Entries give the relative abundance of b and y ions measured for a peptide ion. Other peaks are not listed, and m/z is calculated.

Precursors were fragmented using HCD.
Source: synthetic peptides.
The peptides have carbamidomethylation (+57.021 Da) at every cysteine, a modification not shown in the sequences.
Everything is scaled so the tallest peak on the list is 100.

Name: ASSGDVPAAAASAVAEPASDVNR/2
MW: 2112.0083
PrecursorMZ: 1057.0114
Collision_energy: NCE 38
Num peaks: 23
159.08 8 b2
175.12 21 y1
289.16 6 y2
388.23 51 y3
418.16 13 b5
503.26 5 y4
517.23 5 b6
590.29 7 y5
661.33 3 y6
685.32 2 b8
756.35 2 b9
758.38 100 y7
827.39 1 b10
887.42 13 y8
958.46 37 y9
1057.53 24 y10
1128.56 17 y11
1215.60 29 y12
1286.63 27 y13
1357.67 24 y14
1428.71 12 y15
1499.74 6 y16
1596.80 54 y17

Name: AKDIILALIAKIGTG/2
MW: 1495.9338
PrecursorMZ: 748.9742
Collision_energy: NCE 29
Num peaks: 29
177.09 13 y2
200.14 74 b2
234.11 7 y3
315.17 59 b3
347.19 13 y4
428.25 88 b4
475.29 60 y5
541.33 100 b5
546.32 83 y6
575.88 7 b11^2
632.42 20 b12^2
654.42 64 b6
659.41 73 y7
660.93 11 b13^2
711.46 14 b14^2
713.46 5 y14^2
725.46 70 b7
772.49 80 y8
838.54 62 b8
843.53 98 y9
951.62 40 b9
956.61 95 y10
1022.66 29 b10
1069.70 46 y11
1150.76 7 b11
1182.78 9 y12
1263.84 9 b12
1297.81 21 y13
1320.86 3 b13

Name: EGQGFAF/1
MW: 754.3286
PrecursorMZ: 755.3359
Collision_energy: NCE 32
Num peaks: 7
166.09 43 y1
187.07 33 b2
237.12 100 y2
315.13 62 b3
372.15 67 b4
519.22 48 b5
590.26 33 b6

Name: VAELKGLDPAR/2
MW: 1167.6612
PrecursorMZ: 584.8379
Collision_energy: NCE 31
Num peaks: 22
171.11 25 b2
175.12 23 y1
246.16 1 y2
300.16 48 b3
343.21 100 y3
378.72 12 y7^2
413.24 12 b4
435.26 15 y8^2
458.24 7 y4
499.79 11 y9^2
535.30 19 y10^2
541.33 4 b5
571.32 4 y5
598.36 4 b6
628.34 68 y6
711.44 2 b7
756.44 32 y7
826.47 24 b8
869.52 10 y8
994.56 2 b10
998.56 5 y9
1069.60 2 y10

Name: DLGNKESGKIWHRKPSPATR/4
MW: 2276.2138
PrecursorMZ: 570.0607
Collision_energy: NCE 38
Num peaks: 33
175.12 70 y1
222.63 9 y4^2
229.12 23 b2
276.17 2 y2
286.14 7 b3
314.67 4 y6^2
347.20 5 y3
400.18 2 b4
412.56 9 y10^3
450.26 9 y11^3
456.77 16 y8^2
492.96 4 y12^3
511.96 4 y13^3
525.30 61 y9^2
531.29 16 y5
540.97 11 y14^3
583.99 9 y15^3
618.34 100 y10^2
626.69 16 y16^3
628.34 27 y6
644.35 5 b17^3
657.32 7 b6
664.70 5 y17^3
674.88 45 y11^2
683.35 7 b12^2
683.71 36 y18^3
738.93 5 y12^2
756.44 12 y7
767.44 16 y13^2
810.96 45 y14^2
875.48 36 y15^2
929.47 4 b9
939.53 4 y16^2

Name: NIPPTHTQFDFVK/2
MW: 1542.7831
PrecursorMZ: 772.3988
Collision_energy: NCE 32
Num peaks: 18
147.11 19 y1
228.13 9 b2
246.18 5 y2
325.19 2 b3
393.25 7 y3
508.28 2 y4
511.26 3 y8^2
561.78 3 y9^2
610.31 11 y10^2
655.34 3 y5
658.84 100 y11^2
783.40 2 y6
884.45 5 y7
1021.51 5 y8
1122.56 4 y9
1219.61 10 y10
1298.62 3 b11
1316.66 20 y11

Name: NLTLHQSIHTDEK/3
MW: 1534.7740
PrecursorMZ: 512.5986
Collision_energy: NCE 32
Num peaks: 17
147.11 26 y1
228.13 23 b2
276.16 44 y2
315.15 3 y5^2
329.18 5 b3
391.18 7 y3
492.23 20 y4
547.76 100 y9^2
604.31 28 y10^2
629.29 27 y5
630.82 11 b11^2
654.83 55 y11^2
711.37 15 y12^2
742.37 9 y6
829.41 27 y7
957.46 23 y8
1094.52 10 y9

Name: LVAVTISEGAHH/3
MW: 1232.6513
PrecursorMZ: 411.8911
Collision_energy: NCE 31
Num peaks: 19
156.08 100 y1
211.10 3 y4^2
213.16 32 b2
284.20 14 b3
293.14 14 y2
319.14 7 y6^2
364.17 5 y3
375.68 3 y7^2
383.27 4 b4
421.19 37 y4
426.20 7 y8^2
475.74 3 y9^2
484.31 10 b5
511.26 3 y10^2
550.24 17 y5
637.27 94 y6
750.35 22 y7
851.40 35 y8
950.47 3 y9

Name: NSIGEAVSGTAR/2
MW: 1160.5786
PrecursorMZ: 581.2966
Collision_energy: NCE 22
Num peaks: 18
175.12 2 y1
202.08 22 b2
246.16 2 y2
315.17 33 b3
347.20 1 y3
372.19 7 b4
404.23 11 y4
480.76 19 y10^2
491.26 31 y5
501.23 7 b5
524.28 4 y11^2
590.33 23 y6
661.36 28 y7
671.34 5 b7
758.37 2 b8
790.41 13 y8
847.43 100 y9
960.51 18 y10

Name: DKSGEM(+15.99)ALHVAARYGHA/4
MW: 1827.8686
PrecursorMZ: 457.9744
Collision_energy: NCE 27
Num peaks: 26
244.13 15 b2
327.84 7 y9^3
331.16 5 b3
332.63 3 b6^2
365.53 3 y10^3
368.15 3 b7^2
373.19 6 y7^2
389.21 2 y11^3
422.72 12 y8^2
438.22 11 y12^3
481.24 3 y13^3
491.25 34 y9^2
493.22 3 b9^2
500.25 22 y14^3
517.23 4 b5
529.26 100 y15^3
547.80 12 y10^2
580.61 9 b16^3
583.31 17 y11^2
656.83 11 y12^2
674.34 2 y6
721.35 5 y13^2
735.30 7 b7
745.37 11 y7
749.86 4 y14^2
844.44 5 y8

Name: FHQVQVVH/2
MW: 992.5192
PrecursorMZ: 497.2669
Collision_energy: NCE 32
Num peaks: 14
156.08 100 y1
255.15 23 y2
285.13 84 b2
320.66 3 b5^2
354.21 8 y3
413.19 28 b3
423.73 37 y7^2
482.27 5 y4
512.26 10 b4
581.34 13 y5
640.32 19 b5
709.40 24 y6
739.39 21 b6
838.46 7 b7

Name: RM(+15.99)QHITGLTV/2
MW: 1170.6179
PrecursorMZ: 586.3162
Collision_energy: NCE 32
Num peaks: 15
118.09 2 y1
219.13 28 y2
304.14 1 b2
341.68 13 b5^2
392.20 22 b6^2
420.71 100 b7^2
432.20 2 b3
477.25 25 b8^2
490.29 2 y5
527.78 11 b9^2
569.26 33 b4
682.35 20 b5
783.39 4 b6
840.41 11 b7
953.50 10 b8

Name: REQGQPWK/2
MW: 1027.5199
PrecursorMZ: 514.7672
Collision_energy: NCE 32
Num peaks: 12
147.11 14 y1
286.15 5 b2
300.15 10 b5^2
333.19 7 y2
348.67 5 b6^2
414.21 4 b3
430.24 22 y3
441.71 5 b7^2
471.23 11 b4
599.29 100 b5
696.34 4 b6
882.42 21 b7

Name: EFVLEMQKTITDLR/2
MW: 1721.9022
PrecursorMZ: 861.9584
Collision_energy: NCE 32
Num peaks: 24
175.12 10 y1
277.12 49 b2
288.20 100 y2
376.19 37 b3
403.23 5 y3
489.27 9 b4
504.28 9 y4
553.31 5 y9^2
617.36 10 y5
617.83 9 y10^2
618.31 13 b5
674.37 19 y11^2
718.41 31 y6
723.90 13 y12^2
749.35 5 b6
797.44 4 y13^2
846.50 31 y7
877.41 3 b7
974.56 29 y8
1105.60 42 y9
1234.65 42 y10
1347.73 25 y11
1435.71 9 b12
1446.80 5 y12